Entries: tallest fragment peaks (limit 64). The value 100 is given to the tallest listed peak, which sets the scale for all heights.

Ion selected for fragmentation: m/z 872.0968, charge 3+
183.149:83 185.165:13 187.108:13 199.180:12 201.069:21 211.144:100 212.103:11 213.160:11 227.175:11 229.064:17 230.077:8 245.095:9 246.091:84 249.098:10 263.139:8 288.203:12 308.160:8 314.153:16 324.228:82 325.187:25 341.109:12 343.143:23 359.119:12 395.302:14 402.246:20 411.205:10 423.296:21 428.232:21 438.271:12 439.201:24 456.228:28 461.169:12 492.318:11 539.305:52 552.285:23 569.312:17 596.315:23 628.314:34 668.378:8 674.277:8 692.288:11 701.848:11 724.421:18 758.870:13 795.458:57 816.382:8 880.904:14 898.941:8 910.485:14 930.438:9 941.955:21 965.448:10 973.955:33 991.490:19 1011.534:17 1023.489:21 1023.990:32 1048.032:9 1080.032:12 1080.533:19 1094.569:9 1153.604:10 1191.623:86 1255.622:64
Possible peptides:
- MNPLLVSVEDNFPM(+15.99)TDAGKHNIR [99%]
Chemical formula: C112H180N32O36S2 | Theoretical neutral mass: 2613.2679 Da | Explained intensity: 91% | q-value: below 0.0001 | Measured neutral mass: 2613.269 Da | Stretches of unproven order: M1-N2, P13-M14, G18-K19, I22-R23
Identified fragments:
y2: 288.203
y3: 402.246
y4: 539.305
y6: 724.421
y7: 795.458
y8: 910.485
y9: 1011.534
y11: 1255.622
y11²⁺: 628.314
y12²⁺: 701.848
y13²⁺: 758.870
y14²⁺: 816.382
y15²⁺: 880.904
y16²⁺: 930.438
y17²⁺: 973.955
y18²⁺: 1023.489
y19²⁺: 1080.032
b2: 246.091
b3: 343.143
b4: 456.228
b5: 569.312
b6: 668.378
y10-CH4SO: 1094.569
y11-CH4SO: 1191.623
y11-CH4SO²⁺: 596.315
y17-CH4SO²⁺: 941.955
y17-NH3²⁺: 965.448
y18-CH4SO²⁺: 991.490
y19-CH4SO²⁺: 1048.032
b2-NH3: 229.064
b4-NH3: 439.201
b5-NH3: 552.285
b10-H2O: 1080.533
a4: 428.232
internal PL-CO: 183.149
internal LV-CO: 185.165
internal VS: 187.108
internal LL-CO: 199.180
internal PL: 211.144
internal NP: 212.103
internal LV: 213.160
internal LL: 227.175
internal DN: 230.077
internal PM(+15.99): 245.095
internal PLL: 324.228
internal NPL: 325.187
internal EDN-H2O: 341.109
internal EDN: 359.119
internal PLLV: 423.296
internal NPLL: 438.271
internal PM(+15.99)TD: 461.169
y18²⁺ 13C: 1023.990

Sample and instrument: The biological source of the sample is Aliivibrio salmonicida LFI1238. Conditions of this sample: strain: LFI1238; medium: minimal medium with 1% beta-chitin as sole carbon source; time: mid-exponential phase. Proteins were cut into peptides with trypsin. Mass spectrometer: Q Exactive. Fragmentation method: HCD.